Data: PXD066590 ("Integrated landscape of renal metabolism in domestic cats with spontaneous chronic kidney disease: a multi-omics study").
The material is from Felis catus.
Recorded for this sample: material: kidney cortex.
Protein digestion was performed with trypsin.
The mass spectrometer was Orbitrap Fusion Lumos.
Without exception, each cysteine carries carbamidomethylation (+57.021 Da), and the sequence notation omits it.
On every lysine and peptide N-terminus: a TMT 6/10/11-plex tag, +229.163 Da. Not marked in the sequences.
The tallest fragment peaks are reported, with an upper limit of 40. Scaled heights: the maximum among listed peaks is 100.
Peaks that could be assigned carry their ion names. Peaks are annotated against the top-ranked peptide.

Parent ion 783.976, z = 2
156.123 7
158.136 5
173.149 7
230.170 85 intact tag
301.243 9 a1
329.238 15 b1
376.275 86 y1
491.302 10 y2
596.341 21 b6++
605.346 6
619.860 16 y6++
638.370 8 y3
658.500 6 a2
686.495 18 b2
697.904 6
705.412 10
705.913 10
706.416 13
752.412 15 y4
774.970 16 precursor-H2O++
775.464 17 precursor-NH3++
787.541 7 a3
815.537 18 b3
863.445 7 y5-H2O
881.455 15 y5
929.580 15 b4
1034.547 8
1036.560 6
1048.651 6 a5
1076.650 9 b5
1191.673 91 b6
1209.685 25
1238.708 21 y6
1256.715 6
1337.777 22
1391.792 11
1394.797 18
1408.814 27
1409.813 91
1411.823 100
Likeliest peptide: VKENFDK
Match confidence: very strong, 99%
Chemical formula: C63[13C]12H122N13[15N]3O19 | Calculated monoisotopic mass: 1565.9386 Da | Neutral mass: 1565.937 Da | Order not shown by the fragments: none